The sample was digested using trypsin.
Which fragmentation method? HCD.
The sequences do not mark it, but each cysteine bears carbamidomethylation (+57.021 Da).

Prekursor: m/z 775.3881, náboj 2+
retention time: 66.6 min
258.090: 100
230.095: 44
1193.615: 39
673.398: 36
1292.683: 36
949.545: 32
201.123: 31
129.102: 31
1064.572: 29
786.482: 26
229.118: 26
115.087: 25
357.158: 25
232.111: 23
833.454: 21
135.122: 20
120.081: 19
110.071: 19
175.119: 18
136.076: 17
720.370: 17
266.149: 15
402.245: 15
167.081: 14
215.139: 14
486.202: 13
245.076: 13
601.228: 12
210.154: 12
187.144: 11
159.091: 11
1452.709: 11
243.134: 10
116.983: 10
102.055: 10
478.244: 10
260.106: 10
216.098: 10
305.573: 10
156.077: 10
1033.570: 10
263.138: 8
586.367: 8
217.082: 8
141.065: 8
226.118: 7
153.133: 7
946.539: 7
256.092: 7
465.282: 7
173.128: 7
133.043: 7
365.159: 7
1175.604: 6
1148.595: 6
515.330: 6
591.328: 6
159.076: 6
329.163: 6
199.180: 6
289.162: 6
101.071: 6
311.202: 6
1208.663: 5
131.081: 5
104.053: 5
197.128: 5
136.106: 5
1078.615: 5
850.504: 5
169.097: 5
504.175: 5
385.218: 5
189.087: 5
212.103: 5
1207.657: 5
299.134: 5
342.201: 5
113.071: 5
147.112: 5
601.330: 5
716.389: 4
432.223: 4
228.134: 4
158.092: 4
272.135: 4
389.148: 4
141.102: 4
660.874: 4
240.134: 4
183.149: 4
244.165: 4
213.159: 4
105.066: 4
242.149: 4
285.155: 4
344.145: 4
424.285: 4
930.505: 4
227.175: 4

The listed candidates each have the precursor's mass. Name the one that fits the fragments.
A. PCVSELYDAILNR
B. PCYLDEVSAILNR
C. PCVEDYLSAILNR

Option C: PCVEDYLSAILNR.

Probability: 99%
Fragment assignments: 175.12 y1 | 289.16 y2 | 402.25 y3 | 515.33 y4 | 586.37 y5 | 673.40 y6 | 786.48 y7 | 949.55 y8 | 1064.57 y9 | 1193.62 y10 | 1292.68 y11 | 1452.71 y12 | 258.09 b2 | 357.16 b3 | 486.20 b4 | 601.23 b5 | 158.09 y1-NH3 | 272.14 y2-NH3 | 385.22 y3-NH3 | 1175.60 y10-H2O | 230.10 a2 | 329.16 a3 | 131.08 SA-CO internal | 141.07 SA-H2O internal | 159.08 SA internal | 173.13 LS-CO internal | 199.18 IL-CO internal | 201.12 LS internal | 217.08 ED-CO internal | 227.18 IL internal | 228.13 LN internal | 229.12 VE internal | 232.11 CV-CO internal | 245.08 ED internal | 260.11 CV internal | 344.15 VED internal | 389.15 CVE internal | 504.18 CVED internal | 102.06 imm. E | 133.04 imm. C(cam) | 136.08 imm. Y